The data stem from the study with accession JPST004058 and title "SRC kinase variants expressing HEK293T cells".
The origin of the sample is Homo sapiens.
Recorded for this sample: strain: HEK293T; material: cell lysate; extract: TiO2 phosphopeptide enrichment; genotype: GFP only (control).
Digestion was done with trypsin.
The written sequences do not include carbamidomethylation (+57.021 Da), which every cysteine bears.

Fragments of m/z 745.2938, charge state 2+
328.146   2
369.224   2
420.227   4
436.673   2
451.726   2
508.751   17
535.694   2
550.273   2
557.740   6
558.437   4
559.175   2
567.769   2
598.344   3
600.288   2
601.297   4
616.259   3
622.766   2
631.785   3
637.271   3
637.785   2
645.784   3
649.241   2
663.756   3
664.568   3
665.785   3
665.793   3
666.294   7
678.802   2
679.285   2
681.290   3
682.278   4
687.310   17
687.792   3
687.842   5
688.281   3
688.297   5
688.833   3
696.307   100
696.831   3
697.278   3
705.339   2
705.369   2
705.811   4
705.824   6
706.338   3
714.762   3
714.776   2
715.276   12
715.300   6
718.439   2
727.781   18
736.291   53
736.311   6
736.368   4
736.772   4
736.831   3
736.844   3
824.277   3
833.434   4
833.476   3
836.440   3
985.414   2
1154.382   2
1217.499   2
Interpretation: EMDNS(+79.97)QRECIK (confidence 99%)
Molecular formula: C54H93N18O25PS2 | Precursor error: -0.5 ppm | Cleavages seen: 4 of 10 | Source protein: Serine-protein kinase ATM (ATM, Q13315) | Position in protein: 2238-2248 | Precursor neutral mass: 1488.573 Da | Residues the ladder does not order: E1-D3, N4-S5, R7-E8, C9-K11
Fragment ions: parent-H3PO4++ = 696.307; parent-H2O++ = 736.291; y8-H3PO4++ = 508.751; y8++ = 557.740; parent-NH3++ = 736.772; y6 = 833.434; y3 = 420.227; y10-H3PO4++ = 631.785; b8++ = 535.694; y5 = 705.369; b5-H3PO4 = 559.175; y7-H3PO4++ = 451.726